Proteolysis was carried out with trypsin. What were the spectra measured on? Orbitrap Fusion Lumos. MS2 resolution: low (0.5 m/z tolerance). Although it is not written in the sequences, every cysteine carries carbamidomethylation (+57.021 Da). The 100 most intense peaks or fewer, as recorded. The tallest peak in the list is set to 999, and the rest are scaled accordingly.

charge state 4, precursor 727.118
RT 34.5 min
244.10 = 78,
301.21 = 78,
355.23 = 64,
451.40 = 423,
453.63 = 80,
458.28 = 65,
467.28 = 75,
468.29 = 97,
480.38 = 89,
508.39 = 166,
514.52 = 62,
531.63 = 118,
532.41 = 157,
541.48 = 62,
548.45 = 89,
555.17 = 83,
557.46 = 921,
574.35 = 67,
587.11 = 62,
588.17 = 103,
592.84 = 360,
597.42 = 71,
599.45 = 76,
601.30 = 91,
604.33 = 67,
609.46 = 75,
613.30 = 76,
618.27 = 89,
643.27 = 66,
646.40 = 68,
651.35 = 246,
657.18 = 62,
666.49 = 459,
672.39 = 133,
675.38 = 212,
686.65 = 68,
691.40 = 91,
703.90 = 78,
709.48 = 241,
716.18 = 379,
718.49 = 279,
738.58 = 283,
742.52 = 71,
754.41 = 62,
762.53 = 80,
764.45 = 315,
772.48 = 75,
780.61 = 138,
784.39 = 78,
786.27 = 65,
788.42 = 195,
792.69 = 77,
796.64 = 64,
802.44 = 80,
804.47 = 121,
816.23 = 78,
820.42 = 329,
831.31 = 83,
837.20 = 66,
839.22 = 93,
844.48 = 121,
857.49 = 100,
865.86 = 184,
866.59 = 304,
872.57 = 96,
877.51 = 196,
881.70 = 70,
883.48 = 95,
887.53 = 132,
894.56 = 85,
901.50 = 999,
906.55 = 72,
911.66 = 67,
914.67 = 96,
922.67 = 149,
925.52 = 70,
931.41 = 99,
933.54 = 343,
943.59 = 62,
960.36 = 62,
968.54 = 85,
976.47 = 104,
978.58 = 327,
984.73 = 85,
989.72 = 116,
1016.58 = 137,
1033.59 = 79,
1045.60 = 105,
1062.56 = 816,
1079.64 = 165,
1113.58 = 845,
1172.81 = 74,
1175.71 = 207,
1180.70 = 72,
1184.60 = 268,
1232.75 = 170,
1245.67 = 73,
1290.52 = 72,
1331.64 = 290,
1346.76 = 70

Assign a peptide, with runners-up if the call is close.
#1 WAIHPSQIEIGNEVFAPDPETAERAK, probability 99%

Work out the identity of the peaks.
451.40	y8²⁺
467.28	b8²⁺
508.39	b4
557.46	y10²⁺
574.35	y5
592.84	y11²⁺
666.49	y12²⁺
675.38	y6
716.18	y13²⁺
738.58	b13²⁺
780.61	y14²⁺
802.44	b7-H2O
804.47	y7
820.42	b7
865.86	y16²⁺
883.48	y8-H2O or y24³⁺
901.50	y8
922.67	y17²⁺
933.54	b8
1016.58	y9
1045.60	b9-NH3
1062.56	b9
1113.58	y10
1175.71	b10
1184.60	y11
1232.75	b11
1331.64	y12
1346.76	b12